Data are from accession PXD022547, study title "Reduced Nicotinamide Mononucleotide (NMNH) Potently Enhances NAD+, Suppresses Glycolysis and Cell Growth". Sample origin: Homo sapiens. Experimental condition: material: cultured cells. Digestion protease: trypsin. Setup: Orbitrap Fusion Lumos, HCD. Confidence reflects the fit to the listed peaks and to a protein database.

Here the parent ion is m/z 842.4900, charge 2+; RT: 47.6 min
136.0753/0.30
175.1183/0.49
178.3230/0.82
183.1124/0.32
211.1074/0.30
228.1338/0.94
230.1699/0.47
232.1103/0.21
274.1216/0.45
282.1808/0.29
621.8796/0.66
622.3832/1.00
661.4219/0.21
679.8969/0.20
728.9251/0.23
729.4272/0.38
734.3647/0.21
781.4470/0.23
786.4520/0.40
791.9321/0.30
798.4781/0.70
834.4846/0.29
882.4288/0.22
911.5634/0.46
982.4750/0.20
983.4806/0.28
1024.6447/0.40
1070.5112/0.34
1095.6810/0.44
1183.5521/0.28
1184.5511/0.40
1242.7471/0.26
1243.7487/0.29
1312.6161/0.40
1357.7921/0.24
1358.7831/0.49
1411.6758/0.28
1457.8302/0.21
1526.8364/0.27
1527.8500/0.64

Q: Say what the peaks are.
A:
175.12 → y1
211.11 → b2-NH3
228.13 → b2
230.17 → whole tag
621.88 → y8++
622.38 → y8++ isotope
661.42 → y3
728.93 → y10++
729.43 → y10++ isotope
781.45 → y4-NH3
798.48 → y4
911.56 → y5
1024.64 → y6
1095.68 → y7
1242.75 → y8
1243.75 → y8 isotope

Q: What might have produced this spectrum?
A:
1. LNVDFALIHK(tmt)ER	99%

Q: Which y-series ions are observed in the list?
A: y1, y3, y4, y5, y6, y7, y8 and y10.

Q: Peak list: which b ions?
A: b2.

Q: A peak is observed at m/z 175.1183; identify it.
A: m/z 175.1183 = y1; the last residue (R), charge 1+.

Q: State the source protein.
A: Ribose-phosphate pyrophosphokinase 1 (PRPS1, P60891), residues 185 to 196 (other genes whose proteins hold it: 1).